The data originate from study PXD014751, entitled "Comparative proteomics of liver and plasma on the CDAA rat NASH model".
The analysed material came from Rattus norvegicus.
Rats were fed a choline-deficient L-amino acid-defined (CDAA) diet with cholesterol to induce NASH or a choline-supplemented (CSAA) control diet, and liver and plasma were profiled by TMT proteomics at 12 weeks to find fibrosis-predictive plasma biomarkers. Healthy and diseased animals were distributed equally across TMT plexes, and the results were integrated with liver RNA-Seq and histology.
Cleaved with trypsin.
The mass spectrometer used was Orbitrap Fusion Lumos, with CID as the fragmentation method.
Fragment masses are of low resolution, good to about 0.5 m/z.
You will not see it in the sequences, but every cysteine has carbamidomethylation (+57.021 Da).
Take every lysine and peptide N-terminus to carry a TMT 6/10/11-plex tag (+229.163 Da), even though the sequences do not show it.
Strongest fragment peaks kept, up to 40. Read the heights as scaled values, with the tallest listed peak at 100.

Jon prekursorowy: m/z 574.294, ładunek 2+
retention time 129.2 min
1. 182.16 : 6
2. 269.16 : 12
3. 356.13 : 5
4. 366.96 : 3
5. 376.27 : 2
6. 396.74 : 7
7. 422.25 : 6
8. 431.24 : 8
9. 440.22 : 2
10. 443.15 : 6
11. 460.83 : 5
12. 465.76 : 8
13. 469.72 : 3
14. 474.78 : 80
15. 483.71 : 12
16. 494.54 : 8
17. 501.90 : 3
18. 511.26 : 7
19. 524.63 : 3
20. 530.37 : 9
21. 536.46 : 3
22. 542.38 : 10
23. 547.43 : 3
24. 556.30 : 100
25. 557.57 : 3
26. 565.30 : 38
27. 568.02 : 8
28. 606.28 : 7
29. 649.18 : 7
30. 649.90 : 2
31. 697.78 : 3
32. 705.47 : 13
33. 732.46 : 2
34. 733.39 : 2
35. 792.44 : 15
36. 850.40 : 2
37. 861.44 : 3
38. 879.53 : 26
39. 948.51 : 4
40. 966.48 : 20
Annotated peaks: 182.16 = y_1 | 269.16 = y_2 | 356.13 = y_3 | 443.15 = y_4 | 542.38 = b_3 | 565.30 = parent-H2O++ | 606.28 = y_5 | 705.47 = b_4 | 792.44 = b_5 | 861.44 = b_6-H2O | 879.53 = b_6 | 948.51 = b_7-H2O | 966.48 = b_7
Peptide: ALQYSSSY
Match confidence: 99%
Theoretical neutral mass: 1146.5760 Da; Bonds covered: 5 of 7; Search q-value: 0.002; Taxon: Rattus norvegicus; Residues whose order the peaks leave open: A1-Q3